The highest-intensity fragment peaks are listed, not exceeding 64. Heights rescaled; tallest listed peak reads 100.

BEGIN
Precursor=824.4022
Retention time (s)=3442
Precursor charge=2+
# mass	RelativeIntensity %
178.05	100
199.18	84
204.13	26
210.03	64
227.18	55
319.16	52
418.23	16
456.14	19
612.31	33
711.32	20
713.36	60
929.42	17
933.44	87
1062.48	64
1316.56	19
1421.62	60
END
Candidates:
1. LLSGSQEGYTGHVDGK | 99%
Modified residues: none
Elemental formula: C70H110N20O26
Precursor mass error: -0.1 ppm
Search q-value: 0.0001
Observed mass: 1646.790 Da
Fragment matches: 204.13 y2, 319.16 y3, 418.23 y4, 612.31 y6, 713.36 y7, 933.44 y9, 1062.48 y10, 1421.62 y14, 711.32 y14^2, 227.18 b2, 199.18 a2

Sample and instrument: In terms of species, the sample is from Arabidopsis thaliana. Experimental condition: strain: Col-0; material: flower buds. The digestion used trypsin. For these measurements the instrument was Q Exactive.